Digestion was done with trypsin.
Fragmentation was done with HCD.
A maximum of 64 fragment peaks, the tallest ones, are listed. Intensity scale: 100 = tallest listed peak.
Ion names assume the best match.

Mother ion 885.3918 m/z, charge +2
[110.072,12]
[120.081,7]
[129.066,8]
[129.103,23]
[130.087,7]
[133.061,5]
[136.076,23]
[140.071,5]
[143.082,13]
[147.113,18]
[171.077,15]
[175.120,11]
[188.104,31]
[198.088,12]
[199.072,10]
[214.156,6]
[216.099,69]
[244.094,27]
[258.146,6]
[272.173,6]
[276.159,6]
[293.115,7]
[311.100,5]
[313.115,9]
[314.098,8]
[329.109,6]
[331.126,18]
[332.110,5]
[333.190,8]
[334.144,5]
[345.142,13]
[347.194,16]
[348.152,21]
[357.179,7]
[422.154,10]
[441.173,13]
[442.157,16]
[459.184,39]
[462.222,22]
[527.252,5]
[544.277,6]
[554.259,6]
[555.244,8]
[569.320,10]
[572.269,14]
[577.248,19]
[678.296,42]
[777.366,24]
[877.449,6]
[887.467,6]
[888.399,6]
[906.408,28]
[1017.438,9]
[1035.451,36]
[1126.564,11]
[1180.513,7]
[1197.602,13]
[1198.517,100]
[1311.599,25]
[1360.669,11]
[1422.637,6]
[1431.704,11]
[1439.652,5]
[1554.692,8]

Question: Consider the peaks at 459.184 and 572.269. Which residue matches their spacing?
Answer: Delta = 113.085; match: leucine or isoleucine (L/I) (residue mass 113.084).

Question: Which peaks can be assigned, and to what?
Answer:
y1-H2O 129.103
y1-NH3 130.087
Y immonium 136.076
y1 147.113
a2 188.104
b2-H2O 198.088
b2-NH3 199.072
b2 216.099
internal-DQ 244.094
y2-H2O 258.146
y2 276.159
internal-YE 293.115
b3-H2O 313.115
b3-NH3 314.098
b3 331.126
internal-TDD 332.110
internal-TDQ 345.142
y3 347.194
internal-DQI 357.179
b4-H2O 441.173
b4-NH3 442.157
b4 459.184
y4 462.222
a5 544.277
b5-H2O 554.259
b5-NH3 555.244
b5 572.269
y5 577.248
y6 678.296
y7 777.366
y8-H2O 888.399
y8 906.408
y9-H2O 1017.438
y9 1035.451
y10-H2O 1180.513
y10 1198.517
y11 1311.599
y12-NH3 1422.637
y12 1439.652
y13 1554.692

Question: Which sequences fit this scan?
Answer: NTDQIYEEVTDDAEK
Reliability: very high

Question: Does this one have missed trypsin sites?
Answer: None.

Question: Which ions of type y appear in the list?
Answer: y1, y2, y3, y4, y5, y6, y7, y8, y9, y10, y11, y12 and y13.

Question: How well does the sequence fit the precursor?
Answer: That is an error of +2.9 ppm, since the calculated m/z is 885.3892.

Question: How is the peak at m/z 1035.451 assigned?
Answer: m/z 1035.451 represents y9, namely the last 9 residues (EEVTDDAEK), charge 1+.